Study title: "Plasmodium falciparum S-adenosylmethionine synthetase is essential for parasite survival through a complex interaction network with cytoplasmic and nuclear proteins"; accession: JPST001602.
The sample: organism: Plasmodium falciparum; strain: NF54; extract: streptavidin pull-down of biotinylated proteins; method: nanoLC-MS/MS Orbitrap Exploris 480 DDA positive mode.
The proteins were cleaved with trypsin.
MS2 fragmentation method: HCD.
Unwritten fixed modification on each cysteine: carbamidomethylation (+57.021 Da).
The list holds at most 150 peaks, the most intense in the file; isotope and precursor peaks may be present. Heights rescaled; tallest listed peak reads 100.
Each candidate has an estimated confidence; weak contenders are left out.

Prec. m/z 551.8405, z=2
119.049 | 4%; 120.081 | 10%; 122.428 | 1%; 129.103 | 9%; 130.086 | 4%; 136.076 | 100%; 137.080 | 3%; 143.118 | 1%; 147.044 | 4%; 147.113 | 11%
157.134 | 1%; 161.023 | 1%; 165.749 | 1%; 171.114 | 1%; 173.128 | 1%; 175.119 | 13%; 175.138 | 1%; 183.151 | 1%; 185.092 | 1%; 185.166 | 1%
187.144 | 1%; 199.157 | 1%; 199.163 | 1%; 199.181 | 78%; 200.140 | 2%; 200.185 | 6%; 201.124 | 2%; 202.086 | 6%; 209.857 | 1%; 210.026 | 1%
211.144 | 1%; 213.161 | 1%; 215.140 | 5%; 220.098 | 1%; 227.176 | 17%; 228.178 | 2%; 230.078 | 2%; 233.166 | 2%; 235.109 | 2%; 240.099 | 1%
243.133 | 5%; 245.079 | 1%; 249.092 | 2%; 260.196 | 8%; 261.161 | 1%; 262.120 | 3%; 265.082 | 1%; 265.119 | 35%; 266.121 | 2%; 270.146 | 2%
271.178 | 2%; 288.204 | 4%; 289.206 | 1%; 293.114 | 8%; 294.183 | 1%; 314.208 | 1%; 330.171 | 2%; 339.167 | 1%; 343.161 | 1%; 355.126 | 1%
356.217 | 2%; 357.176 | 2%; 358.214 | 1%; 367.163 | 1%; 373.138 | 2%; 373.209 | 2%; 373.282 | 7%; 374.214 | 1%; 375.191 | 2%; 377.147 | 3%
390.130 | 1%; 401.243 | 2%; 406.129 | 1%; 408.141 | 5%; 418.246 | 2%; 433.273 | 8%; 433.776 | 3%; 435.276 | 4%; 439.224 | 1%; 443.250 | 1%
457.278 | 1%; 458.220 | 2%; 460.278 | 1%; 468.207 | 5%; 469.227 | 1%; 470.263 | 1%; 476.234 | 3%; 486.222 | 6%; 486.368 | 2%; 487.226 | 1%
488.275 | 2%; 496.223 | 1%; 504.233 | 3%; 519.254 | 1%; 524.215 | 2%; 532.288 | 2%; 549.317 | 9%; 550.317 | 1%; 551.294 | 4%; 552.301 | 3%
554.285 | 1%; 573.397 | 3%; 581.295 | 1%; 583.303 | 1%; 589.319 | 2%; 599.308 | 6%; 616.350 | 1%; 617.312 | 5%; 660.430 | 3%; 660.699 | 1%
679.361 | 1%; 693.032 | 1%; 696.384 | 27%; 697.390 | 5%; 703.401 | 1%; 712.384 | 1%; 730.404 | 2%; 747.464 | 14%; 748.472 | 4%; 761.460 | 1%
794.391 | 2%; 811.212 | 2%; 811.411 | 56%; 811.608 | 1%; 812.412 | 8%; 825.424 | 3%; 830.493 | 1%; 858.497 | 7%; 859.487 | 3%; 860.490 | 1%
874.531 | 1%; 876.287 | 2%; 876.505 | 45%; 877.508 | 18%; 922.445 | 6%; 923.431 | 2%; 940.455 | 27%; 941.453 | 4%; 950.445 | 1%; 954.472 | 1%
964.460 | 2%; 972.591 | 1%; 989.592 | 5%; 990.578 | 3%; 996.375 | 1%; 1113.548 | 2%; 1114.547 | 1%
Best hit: LIESSSLLLK - 99%
Elemental formula: C50H91N11O16
Precursor error: +1.7 ppm
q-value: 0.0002
Order not shown by the fragments: none
Annotated peaks: y1 at 147.11, y2 at 260.20, y3 at 373.28, y4 at 486.37, y5 at 573.40, y6 at 660.43, y7 at 747.46, y8 at 876.51, y9 at 989.59, b2 at 227.18, b3 at 356.22, b4 at 443.25, b6 at 617.31, b7 at 730.40, y1-H2O at 129.10, y1-NH3 at 130.09, y8-H2O at 858.50, y8-NH3 at 859.49, b6-H2O at 599.31, b7-H2O at 712.38, a2 at 199.18, a6 at 589.32, int. SLL at 314.21, int. SSSL at 375.19, int. SSLL at 401.24, a2 isotope at 200.19, b2 isotope at 228.18, y7 isotope at 748.47, y8-NH3 isotope at 860.49, y8 isotope at 877.51
Probably co-isolated: YEDFNFIR, charge 2, m/z 552.26; its peaks: y1 at 175.12, y2 at 288.20, b2 at 293.11, b3 at 408.14, y4 at 549.32, y5 at 696.38, y6 at 811.41, y7 at 940.46